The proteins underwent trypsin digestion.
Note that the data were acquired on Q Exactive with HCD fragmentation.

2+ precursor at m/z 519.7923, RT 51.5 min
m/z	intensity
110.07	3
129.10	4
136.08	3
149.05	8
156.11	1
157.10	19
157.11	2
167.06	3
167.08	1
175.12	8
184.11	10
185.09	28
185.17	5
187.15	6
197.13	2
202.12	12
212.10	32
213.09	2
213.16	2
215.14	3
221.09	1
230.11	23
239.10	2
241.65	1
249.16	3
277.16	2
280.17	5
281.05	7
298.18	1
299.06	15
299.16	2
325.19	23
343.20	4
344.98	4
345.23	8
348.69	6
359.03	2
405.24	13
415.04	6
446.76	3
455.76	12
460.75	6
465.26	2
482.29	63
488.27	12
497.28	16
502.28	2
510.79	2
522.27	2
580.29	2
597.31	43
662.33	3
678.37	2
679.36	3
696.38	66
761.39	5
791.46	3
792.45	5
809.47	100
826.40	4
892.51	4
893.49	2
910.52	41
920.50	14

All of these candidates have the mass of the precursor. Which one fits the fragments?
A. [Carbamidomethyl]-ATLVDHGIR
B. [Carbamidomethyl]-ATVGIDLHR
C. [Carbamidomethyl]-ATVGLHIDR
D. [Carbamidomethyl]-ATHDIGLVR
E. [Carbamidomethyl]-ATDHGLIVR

Choice A ([Carbamidomethyl]-ATLVDHGIR). Counting the matched b and y ions gives 14 for A, 6 for B, 6 for C, 6 for D and 6 for E.

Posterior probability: 0.85
Fragment annotation:
175.12,y1+
345.23,y3+
482.29,y4+
241.65,y4++
597.31,y5+
299.16,y5++
696.38,y6+
348.69,y6++
809.47,y7+
405.24,y7++
910.52,y8+
455.76,y8++
230.11,b2+
343.20,b3+
465.26,y4-NH3+
580.29,y5-NH3+
678.37,y6-H2O+
679.36,y6-NH3+
791.46,y7-H2O+
892.51,y8-H2O+
893.49,y8-NH3+
446.76,y8-H2O++
212.10,b2-H2O+
325.19,b3-H2O+
202.12,a2+
510.79,precursor-H2O++
185.17,LV-CO internal
187.15,TL-CO internal
197.13,TL-H2O internal
213.16,LV internal
215.14,TL internal
110.07,imm(H)